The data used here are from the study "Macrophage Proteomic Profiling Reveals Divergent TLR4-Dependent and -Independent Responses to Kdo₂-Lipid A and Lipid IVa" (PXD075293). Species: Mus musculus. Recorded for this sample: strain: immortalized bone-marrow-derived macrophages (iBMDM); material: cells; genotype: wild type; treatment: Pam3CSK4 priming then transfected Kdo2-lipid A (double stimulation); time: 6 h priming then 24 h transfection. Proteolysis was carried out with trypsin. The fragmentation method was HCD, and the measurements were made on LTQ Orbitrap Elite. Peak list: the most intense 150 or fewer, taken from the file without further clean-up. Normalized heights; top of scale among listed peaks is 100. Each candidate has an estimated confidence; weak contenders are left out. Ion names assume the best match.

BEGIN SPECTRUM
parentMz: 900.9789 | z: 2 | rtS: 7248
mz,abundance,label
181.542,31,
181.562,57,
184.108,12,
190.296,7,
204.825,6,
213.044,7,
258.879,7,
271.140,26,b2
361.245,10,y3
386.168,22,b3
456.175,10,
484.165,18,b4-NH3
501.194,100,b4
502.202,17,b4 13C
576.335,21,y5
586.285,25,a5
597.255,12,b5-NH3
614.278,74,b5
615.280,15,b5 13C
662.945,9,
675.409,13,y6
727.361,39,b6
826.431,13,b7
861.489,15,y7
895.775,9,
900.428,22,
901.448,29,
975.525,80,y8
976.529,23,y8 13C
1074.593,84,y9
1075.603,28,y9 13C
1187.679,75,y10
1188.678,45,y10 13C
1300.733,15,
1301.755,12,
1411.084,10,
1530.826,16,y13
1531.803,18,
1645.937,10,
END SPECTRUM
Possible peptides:
* (+57.02)-VNDDIIVNWVNTTLK, 70%
Observed mass: 1799.943 Da